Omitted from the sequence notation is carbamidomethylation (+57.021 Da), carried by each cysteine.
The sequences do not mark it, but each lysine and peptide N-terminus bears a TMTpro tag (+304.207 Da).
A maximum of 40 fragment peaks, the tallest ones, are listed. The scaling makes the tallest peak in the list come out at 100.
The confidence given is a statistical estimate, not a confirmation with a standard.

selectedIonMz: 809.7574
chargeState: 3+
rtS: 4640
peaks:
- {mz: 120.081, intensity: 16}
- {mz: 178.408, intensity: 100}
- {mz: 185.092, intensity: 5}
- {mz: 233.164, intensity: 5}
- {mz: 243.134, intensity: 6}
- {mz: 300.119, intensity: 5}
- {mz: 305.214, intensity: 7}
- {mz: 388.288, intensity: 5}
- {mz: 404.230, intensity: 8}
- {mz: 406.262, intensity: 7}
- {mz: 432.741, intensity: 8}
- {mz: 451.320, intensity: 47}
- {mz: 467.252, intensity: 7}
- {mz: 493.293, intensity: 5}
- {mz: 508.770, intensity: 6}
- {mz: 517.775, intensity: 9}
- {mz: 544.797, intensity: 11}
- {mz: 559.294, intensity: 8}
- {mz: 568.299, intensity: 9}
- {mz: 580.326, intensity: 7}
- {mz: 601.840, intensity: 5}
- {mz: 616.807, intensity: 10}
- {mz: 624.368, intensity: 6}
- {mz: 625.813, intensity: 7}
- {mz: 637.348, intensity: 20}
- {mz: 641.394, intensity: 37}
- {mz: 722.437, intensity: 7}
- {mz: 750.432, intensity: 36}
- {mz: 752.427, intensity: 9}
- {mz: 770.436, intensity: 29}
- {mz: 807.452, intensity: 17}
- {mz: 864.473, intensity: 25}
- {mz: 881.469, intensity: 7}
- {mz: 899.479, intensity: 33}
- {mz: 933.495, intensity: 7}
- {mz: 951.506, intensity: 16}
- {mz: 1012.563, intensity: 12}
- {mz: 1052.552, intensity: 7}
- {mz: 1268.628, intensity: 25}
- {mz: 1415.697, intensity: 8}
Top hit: TSSGLGGSTTDFLEEW[Trp->Kynurenin]K
Conf.: probable, 90%
Next best: none in contention
PTMs: oxidation to kynurenine on W16; Elemental formula: C94[13C]14H169N21[15N]4O37; Bonds covered: 15 of 16; Protein match: PRKC apoptosis WT1 regulator protein (PAWR, Q96IZ0); Neutral mass: 2426.250 Da
Fragment assignments: 120.081 imm F, 243.134 int(LE), 305.214 intact tag, 406.262 b1, 451.320 y1, 493.293 b2, 580.326 b3, 624.368 y2-NH3, 637.348 b4, 641.394 y2, 722.437 a5, 750.432 b5, 752.427 y3-H2O, 770.436 y3, 807.452 b6, 864.473 b7, 881.469 y4-H2O, 899.479 y4, 933.495 b8-H2O, 951.506 b8, 1012.563 y5, 1052.552 b9, 1268.628 b11, 1415.697 b12

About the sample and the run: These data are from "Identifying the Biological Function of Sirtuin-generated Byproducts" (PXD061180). Sample origin: Homo sapiens. Proteins were digested with trypsin. Instrument = Orbitrap Fusion Lumos; fragmentation = HCD.